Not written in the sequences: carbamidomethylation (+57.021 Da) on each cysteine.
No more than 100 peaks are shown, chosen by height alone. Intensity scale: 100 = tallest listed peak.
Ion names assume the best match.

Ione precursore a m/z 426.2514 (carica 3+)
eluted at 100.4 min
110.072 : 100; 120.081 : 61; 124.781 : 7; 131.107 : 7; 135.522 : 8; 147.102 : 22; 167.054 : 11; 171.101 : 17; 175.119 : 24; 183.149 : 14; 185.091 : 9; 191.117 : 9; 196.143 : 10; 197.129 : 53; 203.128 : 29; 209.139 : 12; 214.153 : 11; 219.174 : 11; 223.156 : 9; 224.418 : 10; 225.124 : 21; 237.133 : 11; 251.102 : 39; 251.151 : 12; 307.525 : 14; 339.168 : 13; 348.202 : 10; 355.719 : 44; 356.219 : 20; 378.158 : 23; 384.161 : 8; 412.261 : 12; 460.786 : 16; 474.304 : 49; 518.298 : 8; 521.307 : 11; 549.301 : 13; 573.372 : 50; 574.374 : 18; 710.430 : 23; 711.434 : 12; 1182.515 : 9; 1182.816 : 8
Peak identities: {"175.119": "y1+", "474.304": "y4+", "573.372": "y5+", "710.430": "y6+", "355.719": "y6++", "412.261": "y7++", "460.786": "y8++", "307.525": "y8+++", "518.298": "y9++", "225.124": "b2-NH3+", "339.168": "b3-H2O+", "549.301": "b5-H2O+", "214.153": "a2+", "209.139": "int(HV-CO)", "223.156": "int(LH-CO)", "237.133": "int(HV)", "251.151": "int(LH)", "348.202": "int(PLH)", "110.072": "immonium H", "356.219": "y6++ iso1", "574.374": "y5+ iso1", "711.434": "y6+ iso1"}
Suggested sequence: QLDPLHVSVLR (very high, 99%)
Mass error: +1.9 ppm | Cleavages seen: 7 of 10 | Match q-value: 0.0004 | Source protein: Uncharacterized protein (CHLRE_06g305251v5, A0A2K3DR91) | Position in protein: 1068-1078 | Measured neutral mass: 1275.732 Da | Stretches of unproven order: Q1-L2, S8-L10

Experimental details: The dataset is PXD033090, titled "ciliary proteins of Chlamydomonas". Organism of origin: Chlamydomonas reinhardtii. The sample: strain: 21gr (CC-1690, mt+); genotype: wild type; material: cilia. Proteolytic enzyme: trypsin. Peptides were fragmented with HCD and the spectra were recorded on Q Exactive HF.